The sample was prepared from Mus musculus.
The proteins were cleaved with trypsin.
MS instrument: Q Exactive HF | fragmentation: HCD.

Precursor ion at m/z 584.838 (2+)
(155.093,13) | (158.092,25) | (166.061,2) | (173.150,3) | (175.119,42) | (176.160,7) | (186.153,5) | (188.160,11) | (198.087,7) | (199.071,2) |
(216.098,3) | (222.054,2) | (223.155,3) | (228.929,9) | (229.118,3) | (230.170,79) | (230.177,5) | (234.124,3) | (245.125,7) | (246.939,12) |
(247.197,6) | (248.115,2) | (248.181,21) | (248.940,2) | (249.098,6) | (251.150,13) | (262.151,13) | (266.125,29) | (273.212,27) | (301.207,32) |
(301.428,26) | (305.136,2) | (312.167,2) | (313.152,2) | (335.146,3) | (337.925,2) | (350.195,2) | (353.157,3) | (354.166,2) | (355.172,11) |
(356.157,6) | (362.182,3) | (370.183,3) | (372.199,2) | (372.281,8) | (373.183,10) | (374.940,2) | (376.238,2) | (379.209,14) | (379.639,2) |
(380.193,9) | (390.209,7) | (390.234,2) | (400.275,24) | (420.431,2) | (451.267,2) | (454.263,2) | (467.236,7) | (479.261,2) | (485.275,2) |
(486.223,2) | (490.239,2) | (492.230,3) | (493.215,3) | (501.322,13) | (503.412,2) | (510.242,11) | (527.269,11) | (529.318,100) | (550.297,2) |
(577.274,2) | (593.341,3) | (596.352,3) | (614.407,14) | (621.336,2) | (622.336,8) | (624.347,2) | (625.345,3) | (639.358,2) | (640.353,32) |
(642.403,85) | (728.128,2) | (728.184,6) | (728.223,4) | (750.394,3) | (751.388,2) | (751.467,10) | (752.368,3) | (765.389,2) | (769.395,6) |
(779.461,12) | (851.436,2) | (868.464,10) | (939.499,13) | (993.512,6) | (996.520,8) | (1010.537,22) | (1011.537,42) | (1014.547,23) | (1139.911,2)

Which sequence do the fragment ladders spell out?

The precursor sits at m/z 584.838 with charge 2+, so the neutral mass is 1167.661 Da.

y ladder, read from the C-terminal end, beginning with water plus a proton (19.018):
y1 175.119: +156.101 = R
y2 262.151: +87.032 = S
y3 390.209: +128.058 = Q
y4 527.269: +137.060 = H
y5 640.353: +113.084 = L/I
y6 769.395: +129.042 = E
y7 868.464: +99.069 = V
MH+ - last y ion: 300.20 = A with the terminal +229.16

b series, read from the N-terminus, starting from a proton (1.007):
b1 301.207: +300.200 = A with the terminal +229.16
b2 400.275: +99.068 = V
b3 529.318: +129.043 = E
b4 642.403: +113.085 = L/I
b5 779.461: +137.058 = H
MH+ minus water minus the last b ion: 371.20 = a stretch of undetermined residues

(tmt)-AVELHQSR matches; calculated mass 1167.656 Da. Note that the steps do not separate L from I.

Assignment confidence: 99%
Ions assigned:
y1-NH3: 158.09
y1: 175.12
internal-QS-H2O: 198.09
internal-QS: 216.10
internal-LH-CO: 223.16
internal-VE: 229.12
tag ion: 230.17
y2-NH3: 245.13
internal-LH: 251.15
y2: 262.15
internal-HQ: 266.13
a1: 273.21
b1: 301.21
y5-NH3++: 312.17
internal-HQS-H2O: 335.15
internal-HQS: 353.16
internal-ELH-H2O: 362.18
y3-H2O: 372.20
a2: 372.28
y3-NH3: 373.18
internal-LHQ: 379.21
internal-ELH: 380.19
y3: 390.21
b5++: 390.23
b2: 400.28
b6++: 454.26
internal-VELH: 479.26
a3: 501.32
y4-NH3: 510.24
y4: 527.27
b3: 529.32
a4: 614.41
y5-H2O: 622.34
y5: 640.35
b4: 642.40
y6-H2O: 751.39
a5: 751.47
y6-NH3: 752.37
y6: 769.40
b5: 779.46
y7-NH3: 851.44
y7: 868.46